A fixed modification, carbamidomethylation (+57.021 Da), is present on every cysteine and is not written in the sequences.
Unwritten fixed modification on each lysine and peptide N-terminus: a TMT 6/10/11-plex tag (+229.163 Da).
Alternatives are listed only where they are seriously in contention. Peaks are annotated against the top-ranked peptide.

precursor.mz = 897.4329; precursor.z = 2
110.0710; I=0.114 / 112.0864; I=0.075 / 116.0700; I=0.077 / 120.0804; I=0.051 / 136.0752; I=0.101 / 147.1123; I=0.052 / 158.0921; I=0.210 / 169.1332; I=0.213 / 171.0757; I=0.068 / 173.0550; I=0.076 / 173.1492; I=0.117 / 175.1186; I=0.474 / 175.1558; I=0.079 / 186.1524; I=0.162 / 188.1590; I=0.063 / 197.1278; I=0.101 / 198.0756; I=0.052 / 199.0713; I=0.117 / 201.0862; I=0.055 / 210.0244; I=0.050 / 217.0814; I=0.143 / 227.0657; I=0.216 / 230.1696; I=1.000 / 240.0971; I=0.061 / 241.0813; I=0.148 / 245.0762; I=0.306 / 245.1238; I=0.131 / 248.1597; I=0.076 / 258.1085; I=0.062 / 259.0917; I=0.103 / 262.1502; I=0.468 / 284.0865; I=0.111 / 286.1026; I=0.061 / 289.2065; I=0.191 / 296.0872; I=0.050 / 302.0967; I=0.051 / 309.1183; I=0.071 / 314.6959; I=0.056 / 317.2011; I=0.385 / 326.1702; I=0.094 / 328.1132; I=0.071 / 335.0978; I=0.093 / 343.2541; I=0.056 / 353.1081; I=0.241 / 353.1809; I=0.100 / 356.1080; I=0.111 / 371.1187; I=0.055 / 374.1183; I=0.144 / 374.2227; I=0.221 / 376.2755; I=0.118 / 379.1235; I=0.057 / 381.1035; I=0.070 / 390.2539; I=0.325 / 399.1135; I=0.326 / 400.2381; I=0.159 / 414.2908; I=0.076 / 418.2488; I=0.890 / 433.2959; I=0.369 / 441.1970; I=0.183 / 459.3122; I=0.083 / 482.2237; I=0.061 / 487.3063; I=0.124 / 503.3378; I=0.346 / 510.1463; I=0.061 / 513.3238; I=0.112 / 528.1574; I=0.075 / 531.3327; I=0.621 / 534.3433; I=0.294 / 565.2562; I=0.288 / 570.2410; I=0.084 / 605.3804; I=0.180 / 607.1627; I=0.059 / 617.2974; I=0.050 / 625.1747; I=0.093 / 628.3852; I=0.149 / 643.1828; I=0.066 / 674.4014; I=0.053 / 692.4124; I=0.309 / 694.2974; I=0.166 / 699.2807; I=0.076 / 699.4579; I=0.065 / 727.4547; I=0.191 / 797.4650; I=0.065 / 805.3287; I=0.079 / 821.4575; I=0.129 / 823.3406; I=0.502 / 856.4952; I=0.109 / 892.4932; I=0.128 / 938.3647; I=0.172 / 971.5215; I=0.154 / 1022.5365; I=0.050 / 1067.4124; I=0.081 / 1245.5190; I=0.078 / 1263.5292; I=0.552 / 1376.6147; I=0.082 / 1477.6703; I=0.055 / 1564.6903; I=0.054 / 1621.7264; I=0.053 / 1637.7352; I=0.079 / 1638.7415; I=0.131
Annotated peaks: 112.0864 = R-NH3 immonium | 158.0921 = y1-NH3 | 169.1332 = PV-CO internal | 175.1186 = y1 | 197.1278 = PV internal | 199.0713 = ES-H2O internal | 217.0814 = ES internal | 227.0657 = ED-H2O internal | 230.1696 = tag ion | 241.0813 = EE-H2O internal | 245.0762 = ED internal | 245.1238 = y2-NH3 | 259.0917 = EE internal | 262.1502 = y2 | 289.2065 = a1 | 317.2011 = b1 | 326.1702 = PVE internal | 356.1080 = EDE-H2O internal | 374.1183 = EDE internal | 390.2539 = a2 | 400.2381 = b2-H2O | 418.2488 = b2 | 441.1970 = PVED internal | 503.3378 = a3 | 513.3238 = b3-H2O | 531.3327 = b3 | 565.2562 = y5 | 570.2410 = PVEDE internal | 628.3852 = b4 | 694.2974 = y6 | 699.2807 = PVEDEE internal | 699.4579 = a5 | 727.4547 = b5 | 805.3287 = y7-H2O | 823.3406 = y7 | 856.4952 = b6 | 938.3647 = y8 | 971.5215 = b7 | 1067.4124 = y9 | 1245.5190 = y11-H2O | 1263.5292 = y11 | 1376.6147 = y12 | 1477.6703 = y13
Top hit: STLPVEDEESSESR
Posterior probability: 99%
Elemental formula: C70[13C]4H121N18[15N]O32 | Precursor error: -1.0 ppm | Explained intensity: 64% | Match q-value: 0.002 | Protein match: General transcription factor II-I (GTF2I, P78347) | Residues: 7-20 | Neutral mass: 1792.851 Da | Termini: one end was not made by the enzyme

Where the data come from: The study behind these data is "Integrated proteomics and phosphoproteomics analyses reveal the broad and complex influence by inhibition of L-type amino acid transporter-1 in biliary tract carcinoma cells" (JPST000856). Material from Homo sapiens was analysed. Conditions of this sample: strain: KKU-055; material: biliary tract cancer cells; extract: whole proteome. Enzymatic digestion was performed using trypsin. MS used: Q Exactive.